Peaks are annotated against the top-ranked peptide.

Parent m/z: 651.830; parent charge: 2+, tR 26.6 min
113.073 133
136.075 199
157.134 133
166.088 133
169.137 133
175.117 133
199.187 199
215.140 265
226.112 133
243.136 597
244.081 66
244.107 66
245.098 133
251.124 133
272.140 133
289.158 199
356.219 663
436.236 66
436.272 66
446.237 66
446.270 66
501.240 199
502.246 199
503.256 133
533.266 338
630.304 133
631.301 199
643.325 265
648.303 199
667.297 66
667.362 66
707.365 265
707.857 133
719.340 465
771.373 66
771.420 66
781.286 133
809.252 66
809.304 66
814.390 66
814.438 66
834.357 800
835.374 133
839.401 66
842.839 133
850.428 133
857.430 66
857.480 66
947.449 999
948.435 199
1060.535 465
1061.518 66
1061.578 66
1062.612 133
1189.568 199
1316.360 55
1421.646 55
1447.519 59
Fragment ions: y1 +R = 175.117 | y5 = 533.266 | y6 +D = 648.303 | y7 +A = 719.340 | y8 +D = 834.357 | y9 +I = 947.449 | y10 +L = 1060.535 | y11 +E = 1189.568 | b2 +LE = 243.136 | b3 +L = 356.219 | a2 = 215.140 | parent-NH3++ = 643.325
Interpretation: LELIDADAAESR
Confidence: 99%
Other possibilities: nothing close
Modified residues: none
Formula: C54H91N15O22
Theoretical neutral mass: 1301.6463 Da
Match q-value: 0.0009
Protein's organism: Cicer arietinum
Precursor neutral mass: 1301.645 Da
Residues whose order the peaks leave open: A8-S11

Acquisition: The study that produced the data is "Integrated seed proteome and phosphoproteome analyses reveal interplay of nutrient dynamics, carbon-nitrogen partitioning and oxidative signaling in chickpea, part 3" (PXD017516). The sample was sourced from Cicer arietinum. Phenol extraction with methanolic ammonium acetate precipitation, TFE-based in-solution trypsin digestion, TiO2 phosphopeptide enrichment; LC-MS/MS on TripleTOF 6600. Conditions of this sample: material: seed; extract: TiO2 phosphopeptide enrichment. Protease: trypsin. These spectra were measured on TripleTOF 6600.